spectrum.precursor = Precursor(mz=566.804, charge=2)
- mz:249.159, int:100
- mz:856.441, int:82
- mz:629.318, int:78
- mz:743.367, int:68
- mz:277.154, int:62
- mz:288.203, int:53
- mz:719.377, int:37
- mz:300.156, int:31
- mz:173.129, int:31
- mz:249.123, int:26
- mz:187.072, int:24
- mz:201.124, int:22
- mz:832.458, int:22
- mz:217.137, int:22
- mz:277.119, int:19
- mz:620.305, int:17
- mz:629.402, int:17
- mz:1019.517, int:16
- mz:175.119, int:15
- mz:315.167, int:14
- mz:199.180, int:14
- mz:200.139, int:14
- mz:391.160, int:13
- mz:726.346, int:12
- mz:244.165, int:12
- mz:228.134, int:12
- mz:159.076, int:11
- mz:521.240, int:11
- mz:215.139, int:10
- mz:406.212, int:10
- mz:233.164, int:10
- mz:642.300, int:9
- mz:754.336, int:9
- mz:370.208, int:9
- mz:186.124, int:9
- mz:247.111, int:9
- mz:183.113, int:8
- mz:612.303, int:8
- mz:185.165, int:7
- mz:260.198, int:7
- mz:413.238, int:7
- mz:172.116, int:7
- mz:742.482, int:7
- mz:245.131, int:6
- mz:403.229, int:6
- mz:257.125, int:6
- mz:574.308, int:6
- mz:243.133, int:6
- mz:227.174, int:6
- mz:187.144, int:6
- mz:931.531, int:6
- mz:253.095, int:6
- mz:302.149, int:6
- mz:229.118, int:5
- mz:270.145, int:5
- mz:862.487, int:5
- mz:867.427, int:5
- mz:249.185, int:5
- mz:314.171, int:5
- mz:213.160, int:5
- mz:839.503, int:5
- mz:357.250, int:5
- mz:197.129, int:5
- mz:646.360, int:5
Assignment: LYINPEDLR
ID confidence: almost certain, 99%
Mods: none | Molecular formula: C51H81N13O16 | Calculated monoisotopic mass: 1131.5924 Da | Matched intensity: 52% | Protein: Flagellar assembly protein FliH/Type III secretion system HrpE domain-containing protein (aq_1596, O67532) | Protein positions: 154-162
Interpreted peaks: 175.119 -> y1 +R, 288.203 -> y2 +L, 403.229 -> y3 +D, 629.318 -> y5 +PE, 315.167 -> y5^2+, 743.367 -> y6 +N, 856.441 -> y7 +I, 1019.517 -> y8 +Y, 277.154 -> b2 +LY, 612.303 -> y5-NH3, 726.346 -> y6-NH3, 249.159 -> a2, 200.139 -> int. IN-CO, 201.124 -> int. DL-CO, 228.134 -> int. IN, 229.118 -> int. DL
Likely interfering peptide: DALIVVDMQK/2 at m/z 566.31, with 187.072 -> b2, 300.156 -> b3, 406.212 -> y3, 413.238 -> b4, 521.240 -> y4, 620.305 -> y5, 719.377 -> y6, 832.458 -> y7

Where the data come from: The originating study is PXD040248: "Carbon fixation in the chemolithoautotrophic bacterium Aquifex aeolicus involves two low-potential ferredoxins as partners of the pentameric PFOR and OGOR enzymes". Sampled organism(s): Aquifex aeolicus. Proteins were subjected to digestion with trypsin. Peptides were fragmented with HCD and the spectra were recorded on Q Exactive.